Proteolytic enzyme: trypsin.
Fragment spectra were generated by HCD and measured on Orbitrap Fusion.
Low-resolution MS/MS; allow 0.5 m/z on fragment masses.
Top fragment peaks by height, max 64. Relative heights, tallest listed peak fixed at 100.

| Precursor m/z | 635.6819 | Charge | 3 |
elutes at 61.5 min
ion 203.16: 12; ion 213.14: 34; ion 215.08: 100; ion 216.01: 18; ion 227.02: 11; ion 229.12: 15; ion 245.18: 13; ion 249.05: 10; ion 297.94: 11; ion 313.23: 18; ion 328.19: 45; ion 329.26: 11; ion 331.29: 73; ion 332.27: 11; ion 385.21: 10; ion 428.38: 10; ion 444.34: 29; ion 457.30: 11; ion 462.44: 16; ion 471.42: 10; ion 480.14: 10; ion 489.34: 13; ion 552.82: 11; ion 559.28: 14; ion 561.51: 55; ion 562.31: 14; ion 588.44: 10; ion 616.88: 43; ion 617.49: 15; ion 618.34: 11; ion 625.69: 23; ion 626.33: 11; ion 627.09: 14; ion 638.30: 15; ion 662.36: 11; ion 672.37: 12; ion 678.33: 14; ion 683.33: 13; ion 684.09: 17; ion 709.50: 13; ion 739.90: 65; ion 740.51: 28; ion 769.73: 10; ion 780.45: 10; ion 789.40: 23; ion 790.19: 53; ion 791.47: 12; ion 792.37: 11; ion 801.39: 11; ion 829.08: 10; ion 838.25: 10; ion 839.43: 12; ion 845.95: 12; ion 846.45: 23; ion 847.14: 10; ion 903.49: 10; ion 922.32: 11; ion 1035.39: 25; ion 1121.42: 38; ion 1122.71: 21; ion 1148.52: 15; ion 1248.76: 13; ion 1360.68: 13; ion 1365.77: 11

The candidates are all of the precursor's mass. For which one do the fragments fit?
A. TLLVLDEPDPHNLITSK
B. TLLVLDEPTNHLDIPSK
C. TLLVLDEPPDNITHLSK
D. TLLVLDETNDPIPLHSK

B: TLLVLDEPTNHLDIPSK.

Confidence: confident
Peak annotations:
215.08 b2
313.23 y3-H2O
328.19 b3
331.29 y3
444.34 y4
462.44 y8^2+
559.28 y5
561.51 y10^2+
617.49 b11^2+
625.69 y11^2+
672.37 y6
683.33 y12^2+
739.90 y13^2+
789.40 y14^2+
791.47 y7-H2O
846.45 y15^2+
1121.42 y10
1365.77 y12